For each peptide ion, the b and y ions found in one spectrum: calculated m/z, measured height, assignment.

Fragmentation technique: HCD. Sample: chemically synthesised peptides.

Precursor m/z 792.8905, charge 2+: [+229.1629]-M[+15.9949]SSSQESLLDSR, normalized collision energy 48
175.119 [24%] y1,
262.151 [100%] y2,
377.178 [3%] y3,
464.238 [1%] b2,
490.262 [1%] y4,
551.270 [1%] b3,
603.346 [2%] y5,
638.302 [1%] b4,
690.378 [4%] y6,
819.421 [1%] y7,
1121.543 [2%] y10,
1208.603 [1%] b9

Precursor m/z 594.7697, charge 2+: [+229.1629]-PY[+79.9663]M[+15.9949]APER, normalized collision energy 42
175.119 [100%] y1,
304.162 [4%] y2,
401.214 [37%] y3,
472.251 [26%] y4,
570.253 [24%] b2,
717.288 [7%] b3,
788.325 [11%] b4

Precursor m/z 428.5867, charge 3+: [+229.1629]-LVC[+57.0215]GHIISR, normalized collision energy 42
175.119 [63%] y1,
262.151 [24%] y2,
313.193 [6%] y5^2,
343.254 [100%] b1,
375.235 [61%] y3,
398.720 [6%] b5^2,
421.719 [3%] y7^2,
442.323 [66%] b2,
488.319 [66%] y4,
602.353 [52%] b3,
625.378 [8%] y5,
659.375 [49%] b4,
682.399 [9%] y6,
796.434 [3%] b5,
842.430 [9%] y7,
941.499 [4%] y8

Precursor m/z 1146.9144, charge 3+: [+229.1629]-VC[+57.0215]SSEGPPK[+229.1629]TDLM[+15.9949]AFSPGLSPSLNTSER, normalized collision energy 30
175.119 [9%] y1,
329.239 [18%] b1,
700.884 [9%] b9^2,
792.376 [18%] b5,
808.921 [100%] b11^2,
849.397 [18%] b6,
865.463 [18%] b12^2,
903.453 [27%] y8,
938.981 [9%] b13^2,
974.500 [18%] b14^2,
990.485 [18%] y9,
1048.034 [27%] b15^2,
1091.550 [45%] b16^2,
1225.129 [9%] b19^2,
1257.643 [55%] y12,
1268.645 [9%] b20^2,
1324.184 [18%] y23^2,
1344.675 [27%] y13,
1491.744 [9%] y14

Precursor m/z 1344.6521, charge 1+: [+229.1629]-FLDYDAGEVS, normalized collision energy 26
377.239 [12%] b1,
490.323 [14%] b2,
605.350 [62%] b3,
768.413 [20%] b4,
883.440 [94%] b5,
954.477 [39%] b6,
968.421 [1%] y9,
1011.498 [21%] b7,
1140.541 [100%] b8,
1239.609 [97%] b9